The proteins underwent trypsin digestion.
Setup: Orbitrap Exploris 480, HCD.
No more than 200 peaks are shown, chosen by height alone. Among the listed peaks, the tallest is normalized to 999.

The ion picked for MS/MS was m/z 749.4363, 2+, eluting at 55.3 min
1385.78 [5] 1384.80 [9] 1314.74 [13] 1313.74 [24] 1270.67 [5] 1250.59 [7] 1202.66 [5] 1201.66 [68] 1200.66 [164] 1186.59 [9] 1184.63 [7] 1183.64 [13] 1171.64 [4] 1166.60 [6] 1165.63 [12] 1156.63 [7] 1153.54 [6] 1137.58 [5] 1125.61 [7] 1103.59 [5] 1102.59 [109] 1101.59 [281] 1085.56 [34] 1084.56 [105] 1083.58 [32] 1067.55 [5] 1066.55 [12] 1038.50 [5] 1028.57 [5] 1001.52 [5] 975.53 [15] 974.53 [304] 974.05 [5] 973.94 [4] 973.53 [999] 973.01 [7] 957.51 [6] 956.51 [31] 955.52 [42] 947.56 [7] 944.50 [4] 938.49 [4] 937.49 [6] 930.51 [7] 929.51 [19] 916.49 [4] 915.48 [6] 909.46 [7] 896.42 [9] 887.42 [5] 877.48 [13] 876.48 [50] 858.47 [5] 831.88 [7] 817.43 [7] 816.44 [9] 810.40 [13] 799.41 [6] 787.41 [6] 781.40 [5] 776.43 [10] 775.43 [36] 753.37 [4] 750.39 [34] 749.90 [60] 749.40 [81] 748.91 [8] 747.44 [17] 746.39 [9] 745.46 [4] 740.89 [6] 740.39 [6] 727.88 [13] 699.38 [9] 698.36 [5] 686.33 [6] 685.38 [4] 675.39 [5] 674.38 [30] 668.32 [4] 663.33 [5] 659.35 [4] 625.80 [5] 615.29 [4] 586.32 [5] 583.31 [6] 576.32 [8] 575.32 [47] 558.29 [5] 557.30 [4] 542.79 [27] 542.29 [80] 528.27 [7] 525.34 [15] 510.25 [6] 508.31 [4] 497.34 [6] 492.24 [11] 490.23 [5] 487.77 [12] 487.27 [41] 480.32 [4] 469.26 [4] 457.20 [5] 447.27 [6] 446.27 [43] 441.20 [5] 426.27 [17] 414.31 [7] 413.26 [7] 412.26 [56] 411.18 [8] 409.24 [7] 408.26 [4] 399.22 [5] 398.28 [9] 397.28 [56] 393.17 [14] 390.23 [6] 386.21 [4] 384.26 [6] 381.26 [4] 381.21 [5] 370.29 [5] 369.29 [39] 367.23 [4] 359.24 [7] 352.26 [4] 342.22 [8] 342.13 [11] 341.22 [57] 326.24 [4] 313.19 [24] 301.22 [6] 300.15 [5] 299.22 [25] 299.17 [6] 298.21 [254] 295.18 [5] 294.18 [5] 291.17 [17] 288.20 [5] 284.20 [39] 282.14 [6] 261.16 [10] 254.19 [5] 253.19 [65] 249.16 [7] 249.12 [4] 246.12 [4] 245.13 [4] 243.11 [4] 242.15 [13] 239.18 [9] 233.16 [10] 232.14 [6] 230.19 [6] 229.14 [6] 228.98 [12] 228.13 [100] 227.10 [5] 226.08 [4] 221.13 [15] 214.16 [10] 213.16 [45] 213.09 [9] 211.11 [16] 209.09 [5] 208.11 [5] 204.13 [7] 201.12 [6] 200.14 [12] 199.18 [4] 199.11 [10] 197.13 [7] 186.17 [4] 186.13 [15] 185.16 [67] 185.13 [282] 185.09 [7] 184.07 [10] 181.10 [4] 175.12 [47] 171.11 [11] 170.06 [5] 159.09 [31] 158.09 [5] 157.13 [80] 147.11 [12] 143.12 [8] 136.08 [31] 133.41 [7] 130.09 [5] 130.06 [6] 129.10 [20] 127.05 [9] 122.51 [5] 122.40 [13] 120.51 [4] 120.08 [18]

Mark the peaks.
157.13 [a2] | 158.09 [y1-NH3] | 171.11 [internal-PT-CO] | 175.12 [y1] | 181.10 [internal-PT-H2O] | 185.13 [b2] | 185.16 [internal-IV-CO] | 186.13 [b2 13C] | 186.17 [internal-IV-CO 13C] | 199.11 [internal-PT] | 200.14 [internal-VQ-CO] | 201.12 [internal-TV] | 213.16 [internal-IV] | 228.13 [internal-VQ] | 229.14 [internal-VQ 13C] | 282.14 [internal-PTT-H2O] | 284.20 [internal-AIV] | 288.20 [y2] | 298.21 [b3] | 299.22 [b3 13C] | 300.15 [internal-PTT] | 341.22 [internal-IVQ] | 342.22 [internal-IVQ 13C] | 359.24 [y3] | 369.29 [a4] | 370.29 [a4 13C] | 397.28 [b4] | 399.22 [internal-PTTV] | 412.26 [internal-AIVQ] | 413.26 [internal-AIVQ 13C] | 446.27 [y4] | 447.27 [y4 13C] | 487.27 [y9 2+] | 487.77 [y9 2+ 13C] | 497.34 [a5] | 508.31 [b5-NH3] | 525.34 [b5] | 542.29 [y10-H2O 2+] | 542.79 [y10-H2O 2+ 13C] | 557.30 [y5-H2O] | 558.29 [y5-NH3] | 575.32 [y5] | 576.32 [y5 13C] | 615.29 [internal-PTTVES] | 674.38 [y6] | 675.39 [y6 13C] | 775.43 [y7] | 776.43 [y7 13C] | 858.47 [y8-H2O] | 876.48 [y8] | 877.48 [y8 13C] | 955.52 [y9-H2O] | 973.53 [y9] | 974.53 [y9 13C] | 1083.58 [y10-H2O] | 1084.56 [y10-NH3] | 1085.56 [y10-NH3 13C] | 1101.59 [y10] | 1102.59 [y10 13C] | 1103.59 [y10 13C2] | 1183.64 [y11-NH3] | 1200.66 [y11] | 1201.66 [y11 13C] | 1202.66 [y11 13C2] | 1313.74 [y12] | 1314.74 [y12 13C]

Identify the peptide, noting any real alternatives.
IAIVQPTTVESALR
Estimated confidence: firm, 99%

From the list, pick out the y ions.
y1, y2, y3, y4, y5, y6, y7, y8, y9, y10, y11 and y12.